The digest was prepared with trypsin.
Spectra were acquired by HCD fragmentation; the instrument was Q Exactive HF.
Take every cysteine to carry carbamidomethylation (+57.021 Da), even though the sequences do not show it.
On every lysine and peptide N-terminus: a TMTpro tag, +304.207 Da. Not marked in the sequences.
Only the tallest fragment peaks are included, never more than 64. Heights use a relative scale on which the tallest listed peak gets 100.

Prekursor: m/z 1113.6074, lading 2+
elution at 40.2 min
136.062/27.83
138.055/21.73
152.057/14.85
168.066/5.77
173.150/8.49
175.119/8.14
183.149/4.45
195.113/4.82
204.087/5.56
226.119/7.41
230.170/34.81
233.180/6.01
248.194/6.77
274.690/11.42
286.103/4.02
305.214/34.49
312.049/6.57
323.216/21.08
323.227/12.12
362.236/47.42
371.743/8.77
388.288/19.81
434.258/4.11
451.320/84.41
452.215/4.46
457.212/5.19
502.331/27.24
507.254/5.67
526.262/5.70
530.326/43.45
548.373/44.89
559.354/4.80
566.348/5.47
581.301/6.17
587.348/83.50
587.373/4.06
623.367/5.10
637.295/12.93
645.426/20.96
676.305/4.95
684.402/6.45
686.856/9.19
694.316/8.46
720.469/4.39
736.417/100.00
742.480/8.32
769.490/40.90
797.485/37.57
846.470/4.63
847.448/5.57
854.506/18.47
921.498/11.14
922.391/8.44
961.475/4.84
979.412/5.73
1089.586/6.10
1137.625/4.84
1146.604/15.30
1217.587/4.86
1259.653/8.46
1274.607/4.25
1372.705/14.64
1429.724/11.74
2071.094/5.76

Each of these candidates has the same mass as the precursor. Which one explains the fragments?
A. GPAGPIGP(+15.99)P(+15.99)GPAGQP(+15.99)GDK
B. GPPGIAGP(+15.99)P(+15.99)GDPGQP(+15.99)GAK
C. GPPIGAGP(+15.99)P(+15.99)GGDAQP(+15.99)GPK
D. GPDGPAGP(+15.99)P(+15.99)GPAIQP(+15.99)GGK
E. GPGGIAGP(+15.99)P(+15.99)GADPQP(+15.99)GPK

Option A.

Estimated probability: 90%
Ion assignments: 451.320 y1, 566.348 y2, 623.367 y3, 736.417 y4, 921.498 y6, 1089.586 y8, 1146.604 y9, 1259.653 y10, 1372.705 y11, 686.856 y11++, 1429.724 y12, 362.236 b1, 530.326 b3, 587.348 b4, 684.402 b5, 797.485 b6, 854.506 b7, 1137.625 b10, 846.470 y5-H2O, 847.448 y5-NH3, 502.331 a3, 559.354 a4, 769.490 a6, 226.119 internal PAG, 286.103 internal P(+15.99)GD, 452.215 internal P(+15.99)P(+15.99)GPA, 305.214 tag ion